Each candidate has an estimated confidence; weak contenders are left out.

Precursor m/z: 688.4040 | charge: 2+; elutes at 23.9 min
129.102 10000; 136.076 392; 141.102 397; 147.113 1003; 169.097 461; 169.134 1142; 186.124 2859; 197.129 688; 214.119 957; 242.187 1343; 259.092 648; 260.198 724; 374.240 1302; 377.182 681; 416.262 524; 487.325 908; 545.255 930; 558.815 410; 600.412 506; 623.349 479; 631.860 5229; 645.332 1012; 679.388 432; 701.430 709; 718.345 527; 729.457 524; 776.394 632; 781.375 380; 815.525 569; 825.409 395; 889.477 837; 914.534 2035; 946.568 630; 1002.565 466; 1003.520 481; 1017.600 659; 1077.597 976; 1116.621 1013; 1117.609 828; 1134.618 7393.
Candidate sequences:
- IKGYGQEIINLK (prob. 0.99)
Intensity explained: 72%
Bonds covered: 10 of 11
Taxon: Methanococcus maripaludis
Precursor neutral mass: 1374.793 Da
Residues whose order the peaks leave open: G5-Q6
Peak labels:
129.102	y1-H2O
136.076	immonium Y
147.113	y1
186.124	internal-KG
242.187	b2
260.198	y2
374.240	y3
487.325	y4
600.412	y5
623.349	y11-NH3++
631.860	y11++
729.457	y6
776.394	b7
889.477	b8
914.534	y8
1002.565	b9
1077.597	y9
1134.618	y10

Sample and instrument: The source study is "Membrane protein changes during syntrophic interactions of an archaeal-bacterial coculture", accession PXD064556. Species in the dataset: Nitratidesulfovibrio vulgaris str. Hildenborough and Methanococcus maripaludis S2. Stationary-phase cells pelleted, washed, sonicated in Tris; 100 µg protein reduced, alkylated and trypsin-digested by protein aggregation capture; peptides analysed by EASY nanoLC1000 with Orbitrap Exploris 480 MS/MS, label-free. Sample details: treatment: monoculture; material: whole cells; medium: CCMA medium, anaerobic, 37 °C; time: stationary phase. Protein cleavage by trypsin. The instrument in this experiment was Orbitrap Exploris 480; ions were fragmented by HCD.